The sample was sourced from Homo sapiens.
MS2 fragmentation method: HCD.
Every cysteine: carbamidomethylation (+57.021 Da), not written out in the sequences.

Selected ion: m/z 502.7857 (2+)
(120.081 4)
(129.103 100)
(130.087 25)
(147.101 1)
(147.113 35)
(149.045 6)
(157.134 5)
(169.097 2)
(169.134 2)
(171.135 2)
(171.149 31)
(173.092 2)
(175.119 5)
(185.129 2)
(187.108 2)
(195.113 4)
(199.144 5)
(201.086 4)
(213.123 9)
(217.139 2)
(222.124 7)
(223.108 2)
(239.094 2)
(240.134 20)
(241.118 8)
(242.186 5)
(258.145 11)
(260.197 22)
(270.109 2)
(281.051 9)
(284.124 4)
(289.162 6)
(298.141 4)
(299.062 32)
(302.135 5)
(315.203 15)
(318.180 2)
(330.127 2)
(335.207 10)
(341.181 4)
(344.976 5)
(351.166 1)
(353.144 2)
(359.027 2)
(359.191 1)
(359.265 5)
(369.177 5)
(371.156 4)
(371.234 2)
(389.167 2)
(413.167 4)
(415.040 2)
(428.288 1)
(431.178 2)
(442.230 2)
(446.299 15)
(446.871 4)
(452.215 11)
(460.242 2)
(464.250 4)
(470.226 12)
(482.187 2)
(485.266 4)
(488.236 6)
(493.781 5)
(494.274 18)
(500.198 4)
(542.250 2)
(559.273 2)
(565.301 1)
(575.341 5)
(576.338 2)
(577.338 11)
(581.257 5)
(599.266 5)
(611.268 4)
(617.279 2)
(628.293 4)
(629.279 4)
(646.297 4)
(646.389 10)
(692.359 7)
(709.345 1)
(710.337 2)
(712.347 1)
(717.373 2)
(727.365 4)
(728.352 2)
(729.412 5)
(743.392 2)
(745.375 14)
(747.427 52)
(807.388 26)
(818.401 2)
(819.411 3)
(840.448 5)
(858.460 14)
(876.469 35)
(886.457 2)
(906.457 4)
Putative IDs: {"KETAESVLK": 0.99}
Mods: none; Molecular formula: C43H77N11O16; Theoretical neutral mass: 1003.5550 Da; Error: +1.9 ppm
Fragment annotation: 147.113 [y1]; 260.197 [y2]; 359.265 [y3]; 446.299 [y4]; 575.341 [y5]; 747.427 [y7]; 876.469 [y8]; 258.145 [b2]; 359.191 [b3]; 559.273 [b5]; 745.375 [b7]; 858.460 [b8]; 129.103 [y1-H2O]; 130.087 [y1-NH3]; 242.186 [y2-H2O]; 428.288 [y4-H2O]; 729.412 [y7-H2O]; 240.134 [b2-H2O]; 241.118 [b2-NH3]; 341.181 [b3-H2O]; 542.250 [b5-NH3]; 628.293 [b6-H2O]; 629.279 [b6-NH3]; 727.365 [b7-H2O]; 728.352 [b7-NH3]; 840.448 [b8-H2O]; 493.781 [prec-H2O++]; 494.274 [prec-NH3++]; 169.097 [internal SV-H2O]; 173.092 [internal TA]; 187.108 [internal SV]; 201.086 [internal AE]; 284.124 [internal ETA-H2O]; 302.135 [internal ETA]; 389.167 [internal TAES]; 431.178 [internal ETAE]